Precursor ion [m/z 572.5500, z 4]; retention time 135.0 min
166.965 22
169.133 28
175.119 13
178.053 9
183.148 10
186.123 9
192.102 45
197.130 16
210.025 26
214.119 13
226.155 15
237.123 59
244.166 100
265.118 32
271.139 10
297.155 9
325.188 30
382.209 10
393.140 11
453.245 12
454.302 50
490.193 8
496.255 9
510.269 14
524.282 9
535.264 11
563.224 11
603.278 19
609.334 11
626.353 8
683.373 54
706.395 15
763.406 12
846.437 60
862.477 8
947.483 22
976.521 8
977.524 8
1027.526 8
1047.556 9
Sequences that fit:
- YTPVQQGPVGVNVTYGGDPIPK isolated at M+1, probability 0.90
Chemical formula: C104H160N26O32
From protein: Filamin-A (FLNA, P21333)
Residues: 937-958
Observed mass: 2286.171 Da (M+1 peak)
Stretches of unproven order: Y1-T2, P3-G10, V11-V13, G17-D18, P19-I20, P21-K22
Assignments: y2 at 244.166, y4 at 454.302, y6 at 626.353, y7 at 683.373, y8 at 846.437, y9 at 947.483, b2 at 265.118, b10 at 1027.526, y2-H2O at 226.155, a2 at 237.123, PV-CO internal at 169.133, VN-CO internal at 186.123, PV internal at 197.130, VN internal at 214.119, GVN internal at 271.139, PVQ internal at 325.188, QGPV internal at 382.209, YGGD internal at 393.140, PVQQ internal at 453.245, PVQQG internal at 510.269

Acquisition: Sample: Homo sapiens. Experimental condition: material: saphenous vein tissue; clinical group: normal saphenous vein; extract: 4 M guanidine hydrochloride extract. Peptides were generated by digestion with trypsin. For these spectra the fragmentation method was HCD.